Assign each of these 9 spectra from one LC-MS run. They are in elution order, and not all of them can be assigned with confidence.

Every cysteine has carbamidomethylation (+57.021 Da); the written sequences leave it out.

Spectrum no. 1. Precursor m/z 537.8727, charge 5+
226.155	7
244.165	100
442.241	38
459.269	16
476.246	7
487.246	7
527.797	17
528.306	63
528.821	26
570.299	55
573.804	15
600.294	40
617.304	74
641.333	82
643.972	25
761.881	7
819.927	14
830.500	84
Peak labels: 476.25 [y4+]; 573.80 [y10++]; 819.93 [y14++]; 600.29 [y15+++]; 643.97 [y16+++]; 442.24 [b4+]; 570.30 [b5+]; 641.33 [b6+]; 761.88 [y13-NH3++]
Peptide call: RVADQALMCVQQHPVHSHLVSDR with an M+2 precursor
Est. probability: 90%
Also possible: none
Mods: only the fixed ones
Elemental formula: C112H183N39O34S2
Cleavages seen: 8 of 22
Species: Pseudomonas putida

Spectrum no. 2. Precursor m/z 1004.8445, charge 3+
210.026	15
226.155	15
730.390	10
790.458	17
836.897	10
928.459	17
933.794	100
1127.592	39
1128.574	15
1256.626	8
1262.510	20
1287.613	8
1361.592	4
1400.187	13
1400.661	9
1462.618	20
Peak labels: 730.39 [y7+]; 1256.63 [y13+]; 1287.61 [y25++]; 1400.19 [y27++]; 933.79 [y27+++]; 1127.59 [b11+]
Peptide call: LVPKGDSTEVTYQVHTEPGGSVPAMVANK with an M+1 precursor
Est. probability: 60%
Also possible: none

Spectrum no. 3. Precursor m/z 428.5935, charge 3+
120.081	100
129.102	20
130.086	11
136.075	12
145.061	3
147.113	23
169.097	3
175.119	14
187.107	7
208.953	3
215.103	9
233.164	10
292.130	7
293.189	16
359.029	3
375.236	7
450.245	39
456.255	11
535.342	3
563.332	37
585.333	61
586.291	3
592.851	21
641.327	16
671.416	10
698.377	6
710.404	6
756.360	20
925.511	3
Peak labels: none
Peptide call: none found

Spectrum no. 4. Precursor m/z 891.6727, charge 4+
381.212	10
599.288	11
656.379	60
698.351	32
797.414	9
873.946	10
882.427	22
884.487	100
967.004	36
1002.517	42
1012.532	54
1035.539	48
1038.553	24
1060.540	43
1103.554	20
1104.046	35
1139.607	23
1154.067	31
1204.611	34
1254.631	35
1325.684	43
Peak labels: 381.21 [y3+]; 1035.54 [y10+]; 873.95 [y16++]; 967.00 [y18++]; 1002.52 [y19++]; 1103.55 [y21++]; 1154.07 [y22++]; 1204.61 [y23++]; 1104.05 [y21++ isotope]
Peptide call: ESTYSSGGAGGAGATTSDASVTRDPEIGDINVGVAYK with an M+3 precursor
Est. probability: 60%
Also possible: none

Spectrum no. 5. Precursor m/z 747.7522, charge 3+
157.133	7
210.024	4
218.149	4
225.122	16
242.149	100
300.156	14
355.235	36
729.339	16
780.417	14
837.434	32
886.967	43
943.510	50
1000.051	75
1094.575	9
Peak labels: 218.15 [y2+]; 780.42 [y14++]; 837.43 [y15++]; 886.97 [y16++]; 943.51 [y17++]; 1000.05 [y18++]; 242.15 [b2+]; 355.24 [b3+]; 225.12 [b2-NH3+]
Peptide call: LQLLVNAYAHRTDEALTLAK with an M+1 precursor
Est. probability: 90%
Also possible: none
Mods: none
Elemental formula: C100H166N28O30
Cleavages seen: 6 of 19
Species: Pseudomonas putida

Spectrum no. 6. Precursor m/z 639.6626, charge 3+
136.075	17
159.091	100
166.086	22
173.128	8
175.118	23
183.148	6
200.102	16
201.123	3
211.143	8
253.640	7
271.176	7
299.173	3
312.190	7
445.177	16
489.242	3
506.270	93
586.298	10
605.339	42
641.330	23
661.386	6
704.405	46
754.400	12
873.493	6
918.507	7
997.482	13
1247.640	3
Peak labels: 175.12 [y1+]; 506.27 [y4+]; 253.64 [y4++]; 605.34 [y5+]; 704.41 [y6+]; 918.51 [y8+]; 1247.64 [y11+]; 489.24 [y4-NH3+]; 183.15 [int(PL-CO)]; 211.14 [int(PL)]; 312.19 [int(PLT)]; 445.18 [int(PTMD)]; 641.33 [int(PLTPTM)]; 136.08 [Imm-Y]; 159.09 [Imm-W]
Peptide call: GNWPLTPTMDVVVPYAR with an M+1 precursor
Est. probability: 90%
Also possible: none
Mods: none
Elemental formula: C88H134N22O24S
Cleavages seen: 6 of 16
Species: Pseudomonas putida

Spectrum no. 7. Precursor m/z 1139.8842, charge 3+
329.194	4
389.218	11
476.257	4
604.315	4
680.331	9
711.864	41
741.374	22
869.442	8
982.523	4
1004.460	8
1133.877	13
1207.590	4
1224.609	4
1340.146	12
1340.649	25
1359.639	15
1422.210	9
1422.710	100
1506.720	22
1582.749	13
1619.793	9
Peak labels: 329.19 [y3+]; 476.26 [y4+]; 604.32 [y5+]; 741.37 [y6+]; 869.44 [y7+]; 982.52 [y8+]; 1224.61 [y11+]; 1422.71 [y13+]; 711.86 [y13++]; 1582.75 [y14+]; 1340.15 [y24++]; 389.22 [b3+]; 1004.46 [b7+]; 1359.64 [b11+]; 680.33 [b11++]; 1506.72 [b12+]; 1619.79 [b13+]; 1207.59 [y11-NH3+]; 1133.88 [prec-NH3+++]; 1340.65 [y24++ isotope]
Peptide call: LFQWYHEGLNAFLNTCPTGNALQHQFGPR with an M+1 precursor
Est. probability: 98%
Also possible: none
Mods: only the fixed ones
Elemental formula: C156H222N44O42S
Cleavages seen: 15 of 28
Species: Pseudomonas putida

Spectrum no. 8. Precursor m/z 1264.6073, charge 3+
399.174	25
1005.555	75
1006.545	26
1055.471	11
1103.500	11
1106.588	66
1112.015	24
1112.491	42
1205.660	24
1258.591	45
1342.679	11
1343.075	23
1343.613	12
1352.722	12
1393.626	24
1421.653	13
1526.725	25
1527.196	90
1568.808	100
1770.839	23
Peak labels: 1005.56 [y8+]; 1106.59 [y9+]; 1205.66 [y10+]; 1352.72 [y11+]; 1568.81 [y13+]; 399.17 [b3+]; 1421.65 [b11+]; 1055.47 [b17++]; 1112.02 [b18++]; 1393.63 [b23++]; 1103.50 [b9-NH3+]; 1258.59 [prec-NH3+++]
Peptide call: NHFQSLQQHWDANEMDKISEFVTPQMLEFLK with an M+1 precursor
Est. probability: 85%
Also possible: none
Mods: none
Elemental formula: C170H252N44O51S2
Cleavages seen: 8 of 30
Species: Pseudomonas putida

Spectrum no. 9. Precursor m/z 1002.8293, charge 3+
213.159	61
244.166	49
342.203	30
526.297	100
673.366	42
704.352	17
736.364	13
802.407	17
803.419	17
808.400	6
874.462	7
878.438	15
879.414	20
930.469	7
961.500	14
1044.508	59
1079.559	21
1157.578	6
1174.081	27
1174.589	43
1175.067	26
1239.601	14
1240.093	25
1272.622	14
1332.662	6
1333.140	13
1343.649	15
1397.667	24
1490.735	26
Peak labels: 244.17 [y2+]; 526.30 [y5+]; 673.37 [y6+]; 802.41 [y7+]; 930.47 [y8+]; 1044.51 [y9+]; 1272.62 [y11+]; 1343.65 [y12+]; 1490.74 [y13+]; 1174.08 [y21++]; 1239.60 [y22++]; 213.16 [b2+]; 342.20 [b3+]; 1174.59 [y21++ isotope]; 1240.09 [y22++ isotope]
Peptide call: LVEWMTGEEAQKLFADINQEFPANPK with an M+1 precursor
Est. probability: 98%
Also possible: none
Mods: none
Elemental formula: C136H205N33O42S
Cleavages seen: 13 of 25
Species: Pseudomonas putida

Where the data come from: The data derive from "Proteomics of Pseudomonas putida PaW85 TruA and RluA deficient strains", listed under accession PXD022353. Source organism: Pseudomonas putida KT2440. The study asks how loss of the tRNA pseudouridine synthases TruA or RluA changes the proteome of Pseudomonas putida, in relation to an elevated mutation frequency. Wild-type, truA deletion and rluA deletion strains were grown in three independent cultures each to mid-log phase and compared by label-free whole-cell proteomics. Conditions of this sample: strain: PaW85 (KT2440 isogenic); material: whole cells; genotype: truA deletion; medium: M9 glucose + casamino acids; time: mid-log phase. The proteins underwent trypsin digestion. Spectrometer: LTQ Orbitrap XL.